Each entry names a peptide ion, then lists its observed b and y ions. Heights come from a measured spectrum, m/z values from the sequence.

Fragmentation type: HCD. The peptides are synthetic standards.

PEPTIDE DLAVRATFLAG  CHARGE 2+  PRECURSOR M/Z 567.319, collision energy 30
147.08/52 (y2),
229.12/19 (b2),
260.16/6 (y3),
300.16/10 (b3),
364.21/4 (b7²⁺),
437.74/7 (b8²⁺),
494.28/5 (b9²⁺),
555.32/4 (b5),
626.36/3 (b6),
727.41/16 (b7),
735.41/7 (y7),
834.48/9 (y8),
874.48/100 (b8),
905.52/21 (y9),
987.56/82 (b9)

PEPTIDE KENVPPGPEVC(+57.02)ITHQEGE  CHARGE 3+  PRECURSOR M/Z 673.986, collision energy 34
148.06/62 (y1),
205.08/49 (y2),
258.14/19 (b2),
284.66/5 (b5²⁺),
361.70/4 (b7²⁺),
372.19/10 (b3),
410.22/6 (b8²⁺),
462.18/13 (y4),
471.26/100 (b4),
474.74/7 (b9²⁺),
487.21/3 (y8²⁺),
524.28/4 (b10²⁺),
568.31/24 (b5),
599.24/34 (y5),
604.29/4 (b11²⁺),
649.79/5 (y11²⁺),
700.29/35 (y6),
722.38/61 (b7),
726.82/5 (y13²⁺),
775.35/25 (y14²⁺),
813.37/19 (y7),
908.44/5 (b16²⁺),
948.48/24 (b9),
973.40/29 (y8),
1047.55/10 (b10),
1072.47/11 (y9),
1201.52/4 (y10)

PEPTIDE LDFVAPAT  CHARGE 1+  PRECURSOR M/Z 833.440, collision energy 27
191.10/2 (y2),
229.12/3 (b2),
288.16/100 (y3),
359.19/38 (y4),
376.19/31 (b3),
458.26/1 (y5),
475.26/21 (b4),
546.29/26 (b5),
643.34/3 (b6),
714.38/3 (b7)

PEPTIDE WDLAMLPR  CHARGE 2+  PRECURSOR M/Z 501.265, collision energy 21
272.17/17 (y2),
302.11/85 (b2),
350.71/4 (y6²⁺),
385.26/23 (y3),
415.20/29 (b3),
486.23/18 (b4),
516.30/64 (y4),
587.33/77 (y5),
617.28/8 (b5),
700.42/100 (y6),
730.36/4 (b6),
815.44/35 (y7)

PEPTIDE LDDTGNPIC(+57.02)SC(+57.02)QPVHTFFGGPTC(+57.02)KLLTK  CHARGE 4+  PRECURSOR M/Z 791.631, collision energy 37
147.11/62 (y1),
229.12/100 (b2),
248.16/88 (y2),
344.15/75 (b3),
361.24/50 (y3),
474.33/50 (y4),
480.78/25 (y8²⁺),
502.21/25 (b5),
602.42/25 (y5),
611.34/12 (y11²⁺),
616.26/50 (b6),
762.45/38 (y6),
803.92/25 (y14²⁺),
863.50/12 (y7),
901.98/50 (y16²⁺),
960.55/25 (y8),
1017.58/25 (y9),
1074.60/62 (y10),
1089.55/25 (y19²⁺),
1169.56/50 (y20²⁺),
1221.67/38 (y11),
1368.73/38 (y12),
1469.78/25 (y13),
1606.84/25 (y14)